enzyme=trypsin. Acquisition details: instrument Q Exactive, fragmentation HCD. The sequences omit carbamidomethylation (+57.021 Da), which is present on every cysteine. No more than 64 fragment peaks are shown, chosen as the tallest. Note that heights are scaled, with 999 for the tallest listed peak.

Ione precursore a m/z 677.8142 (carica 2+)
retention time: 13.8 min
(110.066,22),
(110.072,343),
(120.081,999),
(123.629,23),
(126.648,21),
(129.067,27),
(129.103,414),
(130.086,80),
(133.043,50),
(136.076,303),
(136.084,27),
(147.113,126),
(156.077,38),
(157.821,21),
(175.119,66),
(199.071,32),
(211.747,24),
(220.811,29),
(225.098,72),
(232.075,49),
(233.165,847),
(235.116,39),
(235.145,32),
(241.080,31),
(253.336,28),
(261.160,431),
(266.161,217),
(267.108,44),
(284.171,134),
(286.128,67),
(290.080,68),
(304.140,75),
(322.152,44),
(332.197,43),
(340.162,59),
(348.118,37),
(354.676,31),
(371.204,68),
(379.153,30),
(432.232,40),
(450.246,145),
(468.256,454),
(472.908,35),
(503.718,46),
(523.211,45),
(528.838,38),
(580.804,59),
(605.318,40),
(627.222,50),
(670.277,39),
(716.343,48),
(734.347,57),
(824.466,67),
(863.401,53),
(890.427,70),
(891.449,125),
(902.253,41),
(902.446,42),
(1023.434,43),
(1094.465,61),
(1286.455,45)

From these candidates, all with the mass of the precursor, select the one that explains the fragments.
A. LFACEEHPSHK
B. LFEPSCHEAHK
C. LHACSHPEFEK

Option A, LFACEEHPSHK. Match counts for b and y ions: 10 for A, 4 for B and 1 for C.

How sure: 0.99
What each peak is:
- 147.113: y1
- 284.171: y2
- 371.204: y3
- 468.256: y4
- 605.318: y5
- 863.401: y7
- 1023.434: y8
- 1094.465: y9
- 261.160: b2
- 332.197: b3
- 129.103: y1-H2O
- 130.086: y1-NH3
- 266.161: y2-H2O
- 450.246: y4-H2O
- 716.343: y6-H2O
- 233.165: a2
- 225.098: int. SH
- 232.075: int. AC
- 267.108: int. EH
- 290.080: int. CE
- 304.140: int. HPS-H2O
- 322.152: int. HPS
- 110.072: immonium H
- 120.081: immonium F
- 133.043: immonium C(cam)